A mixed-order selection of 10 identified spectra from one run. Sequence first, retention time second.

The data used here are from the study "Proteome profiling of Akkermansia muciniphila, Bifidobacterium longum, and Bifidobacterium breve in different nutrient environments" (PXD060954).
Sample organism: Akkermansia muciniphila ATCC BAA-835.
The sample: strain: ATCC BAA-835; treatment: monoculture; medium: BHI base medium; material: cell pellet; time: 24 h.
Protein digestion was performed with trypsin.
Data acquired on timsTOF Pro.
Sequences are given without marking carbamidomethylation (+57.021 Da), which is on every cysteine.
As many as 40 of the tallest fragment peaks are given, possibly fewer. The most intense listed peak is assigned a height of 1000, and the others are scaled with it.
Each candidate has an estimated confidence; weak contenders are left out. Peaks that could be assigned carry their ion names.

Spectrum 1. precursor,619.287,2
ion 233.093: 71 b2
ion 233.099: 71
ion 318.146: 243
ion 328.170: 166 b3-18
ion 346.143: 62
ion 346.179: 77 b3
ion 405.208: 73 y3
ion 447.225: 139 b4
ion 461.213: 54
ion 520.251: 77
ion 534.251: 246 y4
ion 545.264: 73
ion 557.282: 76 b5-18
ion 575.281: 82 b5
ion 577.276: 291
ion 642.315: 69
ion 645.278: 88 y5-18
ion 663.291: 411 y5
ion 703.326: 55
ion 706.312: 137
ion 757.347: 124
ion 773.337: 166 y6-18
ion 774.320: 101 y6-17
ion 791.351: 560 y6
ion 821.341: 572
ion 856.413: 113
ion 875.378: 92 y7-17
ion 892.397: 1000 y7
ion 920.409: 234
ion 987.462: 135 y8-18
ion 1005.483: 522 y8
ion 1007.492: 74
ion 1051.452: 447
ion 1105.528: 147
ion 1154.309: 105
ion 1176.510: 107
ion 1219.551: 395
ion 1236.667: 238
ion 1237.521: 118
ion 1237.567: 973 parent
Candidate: MTLTQEETER
Confidence: 99%
Probably mixed in: SVMVDEGPTM(+15.99)R, 2+, precursor 619.28. Ions: b3 318.146, y4 520.251, y5 577.276, y6 706.312, y7 821.341, y8 920.409, y9 1051.452
Eluted at 10.4 min

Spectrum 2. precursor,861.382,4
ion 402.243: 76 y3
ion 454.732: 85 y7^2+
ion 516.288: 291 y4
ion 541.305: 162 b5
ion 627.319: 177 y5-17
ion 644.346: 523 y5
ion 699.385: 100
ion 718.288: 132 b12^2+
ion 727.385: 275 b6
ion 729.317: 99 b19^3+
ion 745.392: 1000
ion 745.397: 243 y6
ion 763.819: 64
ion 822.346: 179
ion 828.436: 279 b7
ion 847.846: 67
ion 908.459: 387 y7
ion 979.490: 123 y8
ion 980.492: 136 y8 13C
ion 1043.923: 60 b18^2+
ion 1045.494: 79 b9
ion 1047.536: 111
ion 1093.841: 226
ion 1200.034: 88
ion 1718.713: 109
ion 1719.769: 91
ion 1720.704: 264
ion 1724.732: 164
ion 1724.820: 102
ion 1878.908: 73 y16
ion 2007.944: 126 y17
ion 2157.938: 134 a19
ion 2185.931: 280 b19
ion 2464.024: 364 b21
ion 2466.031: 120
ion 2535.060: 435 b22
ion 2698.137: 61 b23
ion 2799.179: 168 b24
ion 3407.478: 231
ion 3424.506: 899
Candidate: KGQQVWTGCDDCEQLSHGVYDAYTQNNLR
Confidence: 99%
Eluted at 15.8 min

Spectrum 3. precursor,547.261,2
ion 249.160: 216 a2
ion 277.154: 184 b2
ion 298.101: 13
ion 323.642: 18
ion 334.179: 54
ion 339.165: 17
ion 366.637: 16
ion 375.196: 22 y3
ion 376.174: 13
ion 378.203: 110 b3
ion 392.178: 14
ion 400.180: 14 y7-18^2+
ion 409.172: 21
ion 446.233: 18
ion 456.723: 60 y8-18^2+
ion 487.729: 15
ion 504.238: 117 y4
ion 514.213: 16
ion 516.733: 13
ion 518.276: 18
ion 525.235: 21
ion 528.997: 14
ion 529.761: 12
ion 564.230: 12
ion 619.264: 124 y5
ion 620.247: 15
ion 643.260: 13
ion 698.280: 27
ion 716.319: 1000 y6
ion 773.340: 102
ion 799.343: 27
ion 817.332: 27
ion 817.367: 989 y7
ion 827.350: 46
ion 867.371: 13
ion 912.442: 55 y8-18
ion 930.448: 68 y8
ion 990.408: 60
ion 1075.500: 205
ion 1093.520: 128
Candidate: YITPDEAER
Confidence: 99%
Eluted at 10.0 min

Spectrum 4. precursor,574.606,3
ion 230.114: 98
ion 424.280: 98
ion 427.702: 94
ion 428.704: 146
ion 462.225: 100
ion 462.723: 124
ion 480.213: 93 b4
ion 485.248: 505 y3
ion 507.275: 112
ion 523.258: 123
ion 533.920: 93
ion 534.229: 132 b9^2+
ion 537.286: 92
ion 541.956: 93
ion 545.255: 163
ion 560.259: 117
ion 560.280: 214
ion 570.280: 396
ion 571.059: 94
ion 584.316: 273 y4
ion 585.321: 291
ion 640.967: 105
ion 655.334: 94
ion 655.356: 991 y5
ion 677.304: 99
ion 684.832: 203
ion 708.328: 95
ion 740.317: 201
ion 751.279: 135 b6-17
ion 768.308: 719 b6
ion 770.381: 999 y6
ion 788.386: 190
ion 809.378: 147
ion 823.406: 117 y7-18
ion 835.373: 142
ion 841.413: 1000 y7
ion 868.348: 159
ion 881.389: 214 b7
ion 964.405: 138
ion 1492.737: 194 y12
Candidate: NDLHQCIADAVYFR
Confidence: 99%
Eluted at 17.6 min

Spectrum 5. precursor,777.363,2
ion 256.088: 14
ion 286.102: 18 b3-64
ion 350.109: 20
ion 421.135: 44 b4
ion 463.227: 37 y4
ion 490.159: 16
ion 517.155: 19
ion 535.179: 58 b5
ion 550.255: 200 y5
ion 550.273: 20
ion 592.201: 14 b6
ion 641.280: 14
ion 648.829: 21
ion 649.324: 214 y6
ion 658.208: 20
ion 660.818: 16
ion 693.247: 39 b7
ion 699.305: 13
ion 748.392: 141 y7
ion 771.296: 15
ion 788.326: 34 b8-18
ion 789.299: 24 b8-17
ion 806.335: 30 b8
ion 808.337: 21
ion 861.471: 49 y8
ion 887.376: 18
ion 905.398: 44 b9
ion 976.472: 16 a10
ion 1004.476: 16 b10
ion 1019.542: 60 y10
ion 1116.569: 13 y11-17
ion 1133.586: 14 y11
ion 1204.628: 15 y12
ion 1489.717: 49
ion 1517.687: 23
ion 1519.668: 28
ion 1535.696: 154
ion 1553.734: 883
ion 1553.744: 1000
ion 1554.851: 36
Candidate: M(+15.99)SDANGTIVVSSNSR
Confidence: 99%
Eluted at 10.0 min

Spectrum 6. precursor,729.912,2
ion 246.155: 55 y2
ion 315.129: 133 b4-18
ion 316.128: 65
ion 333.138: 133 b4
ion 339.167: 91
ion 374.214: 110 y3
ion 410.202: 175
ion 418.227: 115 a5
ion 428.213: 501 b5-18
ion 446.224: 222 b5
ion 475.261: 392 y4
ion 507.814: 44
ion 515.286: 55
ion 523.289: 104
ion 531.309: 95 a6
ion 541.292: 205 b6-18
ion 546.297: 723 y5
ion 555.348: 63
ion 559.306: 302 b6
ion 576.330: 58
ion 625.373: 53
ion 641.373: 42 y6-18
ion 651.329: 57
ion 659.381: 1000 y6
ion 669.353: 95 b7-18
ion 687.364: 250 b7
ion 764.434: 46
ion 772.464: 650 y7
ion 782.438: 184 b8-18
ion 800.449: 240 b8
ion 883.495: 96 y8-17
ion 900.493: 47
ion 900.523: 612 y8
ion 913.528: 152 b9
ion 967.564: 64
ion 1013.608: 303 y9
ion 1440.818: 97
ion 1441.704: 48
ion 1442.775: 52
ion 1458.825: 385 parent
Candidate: SSASLLQLLATQAR
Confidence: 99%
Eluted at 23.5 min

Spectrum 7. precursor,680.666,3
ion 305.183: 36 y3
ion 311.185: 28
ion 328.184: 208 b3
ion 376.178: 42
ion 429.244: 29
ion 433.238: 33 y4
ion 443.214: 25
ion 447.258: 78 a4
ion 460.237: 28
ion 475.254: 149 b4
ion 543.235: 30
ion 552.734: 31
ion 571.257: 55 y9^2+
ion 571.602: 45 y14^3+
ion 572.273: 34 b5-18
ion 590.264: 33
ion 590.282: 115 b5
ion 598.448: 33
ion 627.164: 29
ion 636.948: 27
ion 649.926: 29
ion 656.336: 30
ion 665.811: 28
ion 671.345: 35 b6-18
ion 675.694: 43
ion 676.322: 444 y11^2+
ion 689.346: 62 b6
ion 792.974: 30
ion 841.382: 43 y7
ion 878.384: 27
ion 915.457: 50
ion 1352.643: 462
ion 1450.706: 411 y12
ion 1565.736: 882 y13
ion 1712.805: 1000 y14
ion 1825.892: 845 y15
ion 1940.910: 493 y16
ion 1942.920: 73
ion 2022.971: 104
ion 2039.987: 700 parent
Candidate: VDLFDVPLHYNMYQASK
Confidence: 99%
Eluted at 21.9 min

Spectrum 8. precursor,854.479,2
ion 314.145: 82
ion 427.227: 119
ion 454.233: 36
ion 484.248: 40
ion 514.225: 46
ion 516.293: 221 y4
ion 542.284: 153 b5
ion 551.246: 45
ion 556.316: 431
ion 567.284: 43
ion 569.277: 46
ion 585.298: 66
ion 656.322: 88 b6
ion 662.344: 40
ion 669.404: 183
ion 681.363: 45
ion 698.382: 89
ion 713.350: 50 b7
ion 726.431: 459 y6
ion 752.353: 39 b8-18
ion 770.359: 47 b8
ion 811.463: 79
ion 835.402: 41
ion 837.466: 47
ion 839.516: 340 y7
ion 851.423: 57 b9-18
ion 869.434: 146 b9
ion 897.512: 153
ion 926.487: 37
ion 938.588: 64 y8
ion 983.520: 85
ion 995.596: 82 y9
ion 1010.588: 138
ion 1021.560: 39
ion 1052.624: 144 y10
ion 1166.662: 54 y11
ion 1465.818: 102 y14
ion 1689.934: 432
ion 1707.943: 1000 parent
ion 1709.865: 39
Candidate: EILDANGGVLPLPMIR
Confidence: 99%
Eluted at 24.9 min

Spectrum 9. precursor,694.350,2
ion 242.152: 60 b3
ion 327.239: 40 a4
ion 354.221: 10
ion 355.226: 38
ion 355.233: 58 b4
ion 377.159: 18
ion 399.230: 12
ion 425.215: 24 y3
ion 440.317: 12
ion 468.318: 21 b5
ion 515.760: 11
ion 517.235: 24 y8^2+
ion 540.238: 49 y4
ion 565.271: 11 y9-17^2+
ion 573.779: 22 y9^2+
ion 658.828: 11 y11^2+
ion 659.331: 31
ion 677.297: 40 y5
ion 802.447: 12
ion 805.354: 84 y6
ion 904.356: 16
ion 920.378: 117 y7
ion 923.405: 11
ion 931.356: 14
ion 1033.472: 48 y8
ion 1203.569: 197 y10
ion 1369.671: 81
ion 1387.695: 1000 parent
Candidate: ALGLIDQHDSYR
Confidence: 99%
Eluted at 13.8 min

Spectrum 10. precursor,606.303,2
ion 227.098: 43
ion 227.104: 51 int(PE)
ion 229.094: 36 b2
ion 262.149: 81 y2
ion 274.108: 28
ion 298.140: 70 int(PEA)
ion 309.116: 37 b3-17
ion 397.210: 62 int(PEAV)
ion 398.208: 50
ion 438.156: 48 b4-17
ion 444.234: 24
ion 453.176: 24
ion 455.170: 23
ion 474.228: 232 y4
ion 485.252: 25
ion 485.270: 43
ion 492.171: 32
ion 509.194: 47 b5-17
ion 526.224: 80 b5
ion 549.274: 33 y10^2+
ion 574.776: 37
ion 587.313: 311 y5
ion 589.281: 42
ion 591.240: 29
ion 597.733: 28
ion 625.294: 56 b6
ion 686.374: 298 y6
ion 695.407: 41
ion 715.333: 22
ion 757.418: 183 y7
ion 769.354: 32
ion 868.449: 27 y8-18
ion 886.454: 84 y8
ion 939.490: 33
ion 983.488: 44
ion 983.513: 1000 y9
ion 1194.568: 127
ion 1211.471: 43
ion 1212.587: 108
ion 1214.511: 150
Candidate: NNPEAVIPDSR
Confidence: 99%
Eluted at 11.9 min